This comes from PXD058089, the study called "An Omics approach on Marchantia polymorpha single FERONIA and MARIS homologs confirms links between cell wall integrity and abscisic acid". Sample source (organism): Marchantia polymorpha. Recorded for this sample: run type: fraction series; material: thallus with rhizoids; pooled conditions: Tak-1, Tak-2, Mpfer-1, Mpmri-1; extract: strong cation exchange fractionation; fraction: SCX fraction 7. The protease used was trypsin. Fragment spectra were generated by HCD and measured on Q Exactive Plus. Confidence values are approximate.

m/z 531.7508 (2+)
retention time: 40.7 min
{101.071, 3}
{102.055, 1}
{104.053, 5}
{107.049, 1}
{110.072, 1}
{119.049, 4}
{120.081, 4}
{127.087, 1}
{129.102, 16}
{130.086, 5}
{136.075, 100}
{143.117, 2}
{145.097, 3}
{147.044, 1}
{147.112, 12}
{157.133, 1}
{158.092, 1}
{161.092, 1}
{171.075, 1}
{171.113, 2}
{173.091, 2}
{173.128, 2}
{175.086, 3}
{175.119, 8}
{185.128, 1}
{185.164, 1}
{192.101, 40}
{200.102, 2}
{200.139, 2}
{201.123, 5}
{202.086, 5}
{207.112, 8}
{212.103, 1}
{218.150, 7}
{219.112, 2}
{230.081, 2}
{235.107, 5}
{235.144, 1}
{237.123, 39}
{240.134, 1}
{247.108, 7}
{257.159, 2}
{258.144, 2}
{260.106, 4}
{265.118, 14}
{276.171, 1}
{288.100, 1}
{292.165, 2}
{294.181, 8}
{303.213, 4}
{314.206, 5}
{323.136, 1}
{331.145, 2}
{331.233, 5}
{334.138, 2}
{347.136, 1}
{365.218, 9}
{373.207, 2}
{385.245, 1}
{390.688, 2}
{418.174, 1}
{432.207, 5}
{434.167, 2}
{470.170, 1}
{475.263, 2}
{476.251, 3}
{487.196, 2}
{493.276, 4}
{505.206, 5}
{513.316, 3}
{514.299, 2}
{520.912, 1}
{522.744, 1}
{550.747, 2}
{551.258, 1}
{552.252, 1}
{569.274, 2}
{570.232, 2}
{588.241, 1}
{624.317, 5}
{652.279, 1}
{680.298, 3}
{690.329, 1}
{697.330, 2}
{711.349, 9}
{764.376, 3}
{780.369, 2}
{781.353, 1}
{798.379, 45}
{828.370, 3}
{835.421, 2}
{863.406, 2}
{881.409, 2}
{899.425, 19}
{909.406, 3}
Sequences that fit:
- YTSSMQAFK (secure, 99%)
Elemental formula: C47H71N11O15S
Theoretical neutral mass: 1061.4852 Da
Precursor mass error: +1.8 ppm
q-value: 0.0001
Species: Marchantia polymorpha
Precursor neutral mass: 1061.487 Da
Assignments: 101.071 Q immonium, 104.053 M immonium, 120.081 F immonium, 129.102 y1-18, 130.086 y1-17, 136.075 Y immonium, 147.112 y1, 200.102 int. QA, 219.112 int. AF, 237.123 a2, 247.108 b2-18, 260.106 int. MQ, 265.118 b2, 276.171 y2-18, 294.181 y2, 331.145 int. MQA, 334.138 b3-18, 347.136 int. SMQ, 365.218 y3, 390.688 y7-18^2+, 418.174 int. SMQA, 434.167 int. SSMQ, 475.263 y4-18, 476.251 y4-17, 493.276 y4, 522.744 precursor-18^2+, 624.317 y5, 711.349 y6, 780.369 y7-18, 781.353 y7-17, 798.379 y7, 881.409 y8-18, 899.425 y8